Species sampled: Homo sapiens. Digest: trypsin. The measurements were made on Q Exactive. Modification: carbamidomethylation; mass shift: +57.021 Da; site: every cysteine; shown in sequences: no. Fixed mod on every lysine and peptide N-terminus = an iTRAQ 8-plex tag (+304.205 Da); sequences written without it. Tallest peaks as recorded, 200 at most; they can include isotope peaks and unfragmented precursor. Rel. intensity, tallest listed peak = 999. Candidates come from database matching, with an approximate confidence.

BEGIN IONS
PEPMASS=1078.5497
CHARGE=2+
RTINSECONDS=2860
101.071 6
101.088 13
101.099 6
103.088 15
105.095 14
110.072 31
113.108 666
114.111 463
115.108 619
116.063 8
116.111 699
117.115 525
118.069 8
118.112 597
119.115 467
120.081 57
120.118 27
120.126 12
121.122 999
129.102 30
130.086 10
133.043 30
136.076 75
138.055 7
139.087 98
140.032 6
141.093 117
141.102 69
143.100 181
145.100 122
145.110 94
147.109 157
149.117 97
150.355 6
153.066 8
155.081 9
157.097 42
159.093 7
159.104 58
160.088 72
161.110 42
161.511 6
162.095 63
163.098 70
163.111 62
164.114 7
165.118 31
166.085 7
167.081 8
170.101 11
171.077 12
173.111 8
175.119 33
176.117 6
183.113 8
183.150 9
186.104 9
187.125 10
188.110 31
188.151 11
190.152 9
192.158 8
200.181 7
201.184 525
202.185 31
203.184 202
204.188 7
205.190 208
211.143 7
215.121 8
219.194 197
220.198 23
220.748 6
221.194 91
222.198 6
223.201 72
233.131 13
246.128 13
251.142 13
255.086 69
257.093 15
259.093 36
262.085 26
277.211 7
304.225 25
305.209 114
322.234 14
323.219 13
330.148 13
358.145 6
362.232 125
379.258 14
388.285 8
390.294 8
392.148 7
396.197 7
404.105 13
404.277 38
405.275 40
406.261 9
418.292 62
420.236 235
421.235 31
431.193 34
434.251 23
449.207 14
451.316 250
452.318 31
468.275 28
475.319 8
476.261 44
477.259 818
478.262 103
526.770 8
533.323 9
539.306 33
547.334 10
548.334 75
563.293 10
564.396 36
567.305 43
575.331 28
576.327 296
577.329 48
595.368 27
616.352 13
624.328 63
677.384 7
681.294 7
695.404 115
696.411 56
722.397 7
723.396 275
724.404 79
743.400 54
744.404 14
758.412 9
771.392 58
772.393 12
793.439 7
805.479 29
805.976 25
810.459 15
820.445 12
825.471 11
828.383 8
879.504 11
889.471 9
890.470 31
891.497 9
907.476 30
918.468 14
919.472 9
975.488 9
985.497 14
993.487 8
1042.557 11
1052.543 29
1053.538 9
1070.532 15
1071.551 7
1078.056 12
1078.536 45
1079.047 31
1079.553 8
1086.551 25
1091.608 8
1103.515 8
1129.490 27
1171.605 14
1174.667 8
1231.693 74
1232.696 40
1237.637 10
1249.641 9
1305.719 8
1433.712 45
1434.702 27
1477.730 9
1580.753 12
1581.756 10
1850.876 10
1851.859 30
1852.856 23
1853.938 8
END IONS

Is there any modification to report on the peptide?
Negative.

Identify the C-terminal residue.
K = lysine.

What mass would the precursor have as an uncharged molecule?
The calculation (m/z − 1.00728) × 2 returns 2155.085 Da.

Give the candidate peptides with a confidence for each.
GDVFPSYTCTCLK [99%]

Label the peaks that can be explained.
m/z 113.11: reporter
m/z 114.11: reporter
m/z 115.11: reporter
m/z 116.11: reporter
m/z 117.12: reporter
m/z 118.11: reporter
m/z 119.12: reporter
m/z 120.12: reporter
m/z 121.12: reporter
m/z 133.04: imm(C(cam))
m/z 136.08: imm(Y)
m/z 305.21: whole tag
m/z 362.23: b1
m/z 451.32: y1
m/z 452.32: y1+i
m/z 477.26: b2
m/z 478.26: b2+i
m/z 548.33: a3
m/z 564.40: y2
m/z 576.33: b3
m/z 577.33: b3+i
m/z 723.40: b4
m/z 724.40: b4+i
m/z 820.45: b5
m/z 825.47: y4
m/z 889.47: b6-18
m/z 907.48: b6
m/z 985.50: y5
m/z 1052.54: b7-18
m/z 1053.54: b7-18+i
m/z 1070.53: b7
m/z 1086.55: y6
m/z 1171.61: b8
m/z 1433.71: y9
m/z 1580.75: y10
m/z 1581.76: y10+i

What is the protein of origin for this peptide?
Lactadherin (MFGE8, Q08431), residues 47 to 59.

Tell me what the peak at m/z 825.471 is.
That's y4 at m/z 825.471, in other words the last 4 residues (TCLK), charge 1+.

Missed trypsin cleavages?
None present.

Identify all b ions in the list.
b1, b2, b3, b4, b5, b6, b7 and b8.